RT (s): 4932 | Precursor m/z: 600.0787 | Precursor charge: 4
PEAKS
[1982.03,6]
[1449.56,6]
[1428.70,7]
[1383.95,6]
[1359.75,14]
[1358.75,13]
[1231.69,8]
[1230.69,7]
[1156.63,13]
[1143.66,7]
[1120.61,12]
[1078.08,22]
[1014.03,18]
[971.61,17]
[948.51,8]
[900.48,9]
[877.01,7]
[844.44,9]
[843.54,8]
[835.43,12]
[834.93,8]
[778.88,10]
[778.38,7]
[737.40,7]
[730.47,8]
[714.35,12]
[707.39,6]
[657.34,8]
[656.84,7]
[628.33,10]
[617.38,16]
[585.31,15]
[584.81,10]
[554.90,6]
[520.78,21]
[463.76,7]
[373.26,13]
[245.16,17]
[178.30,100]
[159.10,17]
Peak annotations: 159.10 -> z1, 245.16 -> c3, 373.26 -> c4, 463.76 -> z8++, 520.78 -> z9++, 584.81 -> z10++, 617.38 -> c6, 628.33 -> z11++, 656.84 -> z12++, 657.34 -> z12++ isotope, 714.35 -> z13++, 730.47 -> c7, 778.38 -> z14++, 778.88 -> z14++ isotope, 834.93 -> z15++, 835.43 -> z15++ isotope, 843.54 -> c8, 844.44 -> c16++, 971.61 -> c9, 1120.61 -> c21++, 1143.66 -> c11, 1230.69 -> c12, 1231.69 -> c12 isotope, 1358.75 -> c13, 1359.75 -> c13 isotope, 1428.70 -> z13+H
Interpretation: AGVKMILIQDGSQNTNVDKPLR, probability 99%
Elemental formula: C102H177N31O33S
Monoisotopic mass: 2396.2846 Da
Error: +0.5 ppm
Explained intensity: 55%
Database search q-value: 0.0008
Source protein: Far upstream element-binding protein 2 (KHSRP, Q92945)
Protein positions: 263-284
Measured neutral mass: 2396.286 Da

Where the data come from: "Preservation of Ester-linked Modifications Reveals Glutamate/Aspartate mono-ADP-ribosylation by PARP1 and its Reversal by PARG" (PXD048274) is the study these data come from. The sample was taken from Homo sapiens. Sample details: strain: U2OS; material: cells; genotype: HPF1 knockout; treatment: hydrogen peroxide; dose: 2 mM; time: 10 min; extract: nuclear soluble fraction, mono-ADP-ribose peptide enrichment. The proteins were cleaved with trypsin. Acquisition details: instrument Orbitrap Fusion Lumos, fragmentation ETD.